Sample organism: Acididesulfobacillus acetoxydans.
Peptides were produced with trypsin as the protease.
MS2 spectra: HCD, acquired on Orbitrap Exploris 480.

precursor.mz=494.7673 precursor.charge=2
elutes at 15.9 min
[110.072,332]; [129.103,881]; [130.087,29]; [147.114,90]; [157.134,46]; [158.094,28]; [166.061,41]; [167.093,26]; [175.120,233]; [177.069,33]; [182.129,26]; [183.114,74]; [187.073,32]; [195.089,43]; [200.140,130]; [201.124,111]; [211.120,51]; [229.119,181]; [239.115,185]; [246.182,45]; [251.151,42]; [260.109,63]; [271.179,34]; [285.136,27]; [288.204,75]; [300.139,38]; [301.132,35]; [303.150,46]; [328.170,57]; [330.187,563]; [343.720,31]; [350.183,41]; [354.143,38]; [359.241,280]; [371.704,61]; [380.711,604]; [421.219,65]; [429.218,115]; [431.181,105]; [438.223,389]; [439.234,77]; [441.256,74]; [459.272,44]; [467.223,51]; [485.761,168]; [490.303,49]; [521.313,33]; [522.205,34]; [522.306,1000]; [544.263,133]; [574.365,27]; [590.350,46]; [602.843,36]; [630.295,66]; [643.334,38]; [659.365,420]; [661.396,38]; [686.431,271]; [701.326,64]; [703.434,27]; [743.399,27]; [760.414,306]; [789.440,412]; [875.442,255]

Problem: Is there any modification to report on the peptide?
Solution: No modification to report.

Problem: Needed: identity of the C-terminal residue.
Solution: R = arginine.

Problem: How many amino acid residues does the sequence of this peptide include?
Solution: 8 residues long.

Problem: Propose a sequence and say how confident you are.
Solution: LDTHYAIR (near certain)

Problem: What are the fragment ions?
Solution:
- immonium H, 110.072
- y(1)-17, 158.094
- y(1), 175.120
- a(2), 201.124
- internal-TH-28, 211.120
- b(2), 229.119
- internal-TH, 239.115
- y(2)-17, 271.179
- y(2), 288.204
- internal-HY, 301.132
- y(5)(2+), 330.187
- internal-DTH, 354.143
- y(3), 359.241
- y(6)-18(2+), 371.704
- y(6)(2+), 380.711
- y(7)-18(2+), 429.218
- y(7)(2+), 438.223
- a(4), 439.234
- b(4), 467.223
- precursor-18(2+), 485.761
- y(4), 522.306
- b(5), 630.295
- y(5), 659.365
- b(6), 701.326
- y(6), 760.414
- y(7), 875.442

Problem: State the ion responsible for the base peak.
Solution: For m/z 522.306, the assignment is y(4): the last 4 residues (YAIR), charge 1+.

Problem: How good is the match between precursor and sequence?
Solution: Compared with the calculated m/z (494.7642), the error amounts to +6.3 ppm.

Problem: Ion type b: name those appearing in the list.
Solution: b2, b4, b5 and b6.

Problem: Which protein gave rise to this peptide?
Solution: Hdr-like menaquinol oxidoreductase iron-sulfur subunit 1 (DEACI_0675, A0A8S0XAK9), residues 244 to 251.